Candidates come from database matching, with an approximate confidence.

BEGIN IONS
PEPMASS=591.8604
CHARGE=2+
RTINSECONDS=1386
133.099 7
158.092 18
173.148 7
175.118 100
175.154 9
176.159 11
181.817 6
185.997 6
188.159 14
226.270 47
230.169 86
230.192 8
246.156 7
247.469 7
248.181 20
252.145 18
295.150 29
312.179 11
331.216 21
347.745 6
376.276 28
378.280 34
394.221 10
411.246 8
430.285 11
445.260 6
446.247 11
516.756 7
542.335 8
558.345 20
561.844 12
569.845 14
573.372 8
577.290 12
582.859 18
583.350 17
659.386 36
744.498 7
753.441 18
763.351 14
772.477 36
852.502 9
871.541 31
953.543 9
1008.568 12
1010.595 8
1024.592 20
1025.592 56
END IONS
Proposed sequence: (tmt)-TVQTIVHR (secure)
PTMs: a TMT 6/10/11-plex tag on the N-terminus
Calculated monoisotopic mass: 1181.7083 Da
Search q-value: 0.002
Source protein: Erbin (ERBIN, Q96RT1)
Protein's organism: Homo sapiens
Assigned peaks: y1 +R = 175.12, y2 +H = 312.18, y3 +V = 411.25, y6 +QTI = 753.44, y7 +V = 852.50, b1 +(tmt)-T = 331.22, b2 +V = 430.29, b3 +Q = 558.35, b4 +T = 659.39, b5 +I = 772.48, b6 +V = 871.54, y1-NH3 = 158.09, y2-NH3 = 295.15, y3-NH3 = 394.22, precursor-H2O++ = 582.86, precursor-NH3++ = 583.35, whole tag = 230.17

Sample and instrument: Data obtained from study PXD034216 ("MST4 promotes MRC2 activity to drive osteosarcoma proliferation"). The sample analysed here came from Homo sapiens. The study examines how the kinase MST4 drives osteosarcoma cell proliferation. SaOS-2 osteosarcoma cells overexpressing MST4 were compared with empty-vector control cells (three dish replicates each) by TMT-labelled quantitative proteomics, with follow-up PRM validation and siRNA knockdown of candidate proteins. The sample: strain: SaOS-2; material: osteosarcoma cells; tmt mix: MST4 overexpression and empty vector control, three replicates each. The sample was digested using trypsin. MS2 spectra: HCD, acquired on Orbitrap Fusion.